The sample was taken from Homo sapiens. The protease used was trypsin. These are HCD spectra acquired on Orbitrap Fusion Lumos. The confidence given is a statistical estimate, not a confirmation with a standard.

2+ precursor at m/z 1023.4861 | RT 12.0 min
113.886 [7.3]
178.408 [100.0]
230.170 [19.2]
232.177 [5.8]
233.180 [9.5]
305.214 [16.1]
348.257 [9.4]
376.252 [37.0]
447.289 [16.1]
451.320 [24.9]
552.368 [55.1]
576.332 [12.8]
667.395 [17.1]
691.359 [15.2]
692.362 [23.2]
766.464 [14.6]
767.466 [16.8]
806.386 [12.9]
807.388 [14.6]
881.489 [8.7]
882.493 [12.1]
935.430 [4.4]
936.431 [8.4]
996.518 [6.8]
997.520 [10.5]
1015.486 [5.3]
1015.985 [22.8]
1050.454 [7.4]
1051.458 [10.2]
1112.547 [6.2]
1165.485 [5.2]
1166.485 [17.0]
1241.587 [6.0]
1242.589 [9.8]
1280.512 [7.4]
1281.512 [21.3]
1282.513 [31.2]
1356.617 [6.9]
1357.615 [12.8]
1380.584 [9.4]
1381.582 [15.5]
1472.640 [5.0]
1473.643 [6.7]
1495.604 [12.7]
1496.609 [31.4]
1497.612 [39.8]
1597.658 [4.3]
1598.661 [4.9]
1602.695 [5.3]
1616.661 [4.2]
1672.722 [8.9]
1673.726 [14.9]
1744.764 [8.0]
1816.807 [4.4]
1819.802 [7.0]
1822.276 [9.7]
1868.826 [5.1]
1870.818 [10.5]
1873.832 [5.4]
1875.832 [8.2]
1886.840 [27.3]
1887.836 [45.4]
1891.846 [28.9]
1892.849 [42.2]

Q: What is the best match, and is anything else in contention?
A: [+304.2071]-AAEDDEDDDVDTK[+304.2071] (confident, 99%)

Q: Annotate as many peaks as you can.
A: 305.21 [cleaved tag], 348.26 [a1], 376.25 [b1], 447.29 [b2], 451.32 [y1], 552.37 [y2], 576.33 [b3], 667.40 [y3], 691.36 [b4], 766.46 [y4], 806.39 [b5], 881.49 [y5], 935.43 [b6], 996.52 [y6], 1050.45 [b7], 1165.49 [b8], 1280.51 [b9]

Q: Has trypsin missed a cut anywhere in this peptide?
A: The peptide contains none.

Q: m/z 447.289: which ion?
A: Assignment for m/z 447.289: b2, i.e. the first 2 residues (AA), charge 1+.

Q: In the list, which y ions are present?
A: y1, y2, y3, y4, y5 and y6.

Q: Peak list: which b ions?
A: b1, b2, b3, b4, b5, b6, b7, b8 and b9.